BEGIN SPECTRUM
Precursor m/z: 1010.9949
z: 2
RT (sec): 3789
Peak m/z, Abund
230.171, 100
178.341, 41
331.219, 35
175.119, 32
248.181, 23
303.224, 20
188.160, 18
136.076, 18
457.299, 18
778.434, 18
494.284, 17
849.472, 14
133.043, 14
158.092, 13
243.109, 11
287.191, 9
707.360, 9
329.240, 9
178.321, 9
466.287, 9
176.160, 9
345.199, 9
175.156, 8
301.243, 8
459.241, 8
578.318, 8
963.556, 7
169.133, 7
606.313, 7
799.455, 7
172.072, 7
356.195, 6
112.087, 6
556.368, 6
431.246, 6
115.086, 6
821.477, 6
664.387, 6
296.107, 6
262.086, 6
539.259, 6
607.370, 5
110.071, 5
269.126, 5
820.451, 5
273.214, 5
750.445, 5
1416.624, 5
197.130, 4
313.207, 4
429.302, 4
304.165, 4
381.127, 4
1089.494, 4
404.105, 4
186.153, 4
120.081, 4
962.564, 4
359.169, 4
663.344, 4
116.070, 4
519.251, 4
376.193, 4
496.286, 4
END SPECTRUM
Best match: (tmt)-TYLGNALVC(cam)TC(cam)YGGSR 99%
Molecular formula: C83[13C]4H138N23[15N]O27S2
Error: +2.1 ppm
Bonds covered: 10 of 15
Protein match: Fibronectin (FN1, P02751)
Location: 68-83
Order not shown by the fragments: V8-C11, G13-S15
Annotation: {"y1": 175.119, "y4": 376.193, "y5": 539.259, "b1": 331.219, "b2": 494.284, "b3": 607.370, "b4": 664.387, "b5": 778.434, "b6": 849.472, "b7": 962.564, "y1-17": 158.092, "y4-17": 359.169, "a1": 303.224, "a2": 466.287, "a6": 821.477, "internal GNA": 243.109, "internal LGNA": 356.195, "internal C(cam)YG": 381.127, "immonium R-17": 112.087, "immonium C(cam)": 133.043, "immonium Y": 136.076, "cleaved tag": 230.171}

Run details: Taxon: Homo sapiens. Recorded for this sample: material: lower extremity artery. Peptides were produced with trypsin as the protease. For these measurements the instrument was TripleTOF 5600 and fragmentation was done by HCD.